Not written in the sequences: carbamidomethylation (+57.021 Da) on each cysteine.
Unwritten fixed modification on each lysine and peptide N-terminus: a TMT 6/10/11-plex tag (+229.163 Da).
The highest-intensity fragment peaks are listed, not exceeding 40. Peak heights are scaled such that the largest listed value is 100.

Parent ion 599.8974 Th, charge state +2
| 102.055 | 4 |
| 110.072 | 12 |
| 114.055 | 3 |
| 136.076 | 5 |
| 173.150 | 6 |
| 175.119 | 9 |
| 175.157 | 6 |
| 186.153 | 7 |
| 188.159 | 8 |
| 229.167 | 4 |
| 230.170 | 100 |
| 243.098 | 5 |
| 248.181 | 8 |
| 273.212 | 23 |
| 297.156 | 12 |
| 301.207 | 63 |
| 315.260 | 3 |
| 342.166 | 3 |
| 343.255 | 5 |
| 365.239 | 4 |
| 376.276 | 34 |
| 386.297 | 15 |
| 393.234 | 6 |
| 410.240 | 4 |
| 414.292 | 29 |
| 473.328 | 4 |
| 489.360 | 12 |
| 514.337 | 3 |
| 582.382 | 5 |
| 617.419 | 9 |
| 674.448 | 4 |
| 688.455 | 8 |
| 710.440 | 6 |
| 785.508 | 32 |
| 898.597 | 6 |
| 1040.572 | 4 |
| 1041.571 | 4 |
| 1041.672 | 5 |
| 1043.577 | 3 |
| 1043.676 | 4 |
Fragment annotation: 376.276 = y1 +K, 489.360 = y2 +L, 617.419 = y3 +Q, 688.455 = y4 +A, 785.508 = y5 +P, 898.597 = y6 +L, 301.207 = b1 +A, 414.292 = b2 +L, 582.382 = b4 +PA, 710.440 = b5 +Q, 273.212 = a1, 386.297 = a2, 297.156 = int(PAQ), 410.240 = int(LPAQ), 230.170 = intact tag
Match: ALPAQLK (0.99)
Error: -4.0 ppm
Explained intensity: 74%
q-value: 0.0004
Observed mass: 1197.780 Da
Stretches of unproven order: none

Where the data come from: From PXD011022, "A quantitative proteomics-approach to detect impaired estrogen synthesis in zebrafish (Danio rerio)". Organism: Danio rerio. Tissue homogenized in urea/thiourea/CHAPS/TEAB; TCEP reduction, iodoacetamide alkylation, overnight trypsin digestion; TMT-6plex labelling and pooling; nanoLC gradient 5–95% acetonitrile, data-dependent acquisition on Q Exactive. The sample: material: testis; time: 21 days exposure. Peptides were produced with trypsin as the protease. Instrument of acquisition: Q Exactive.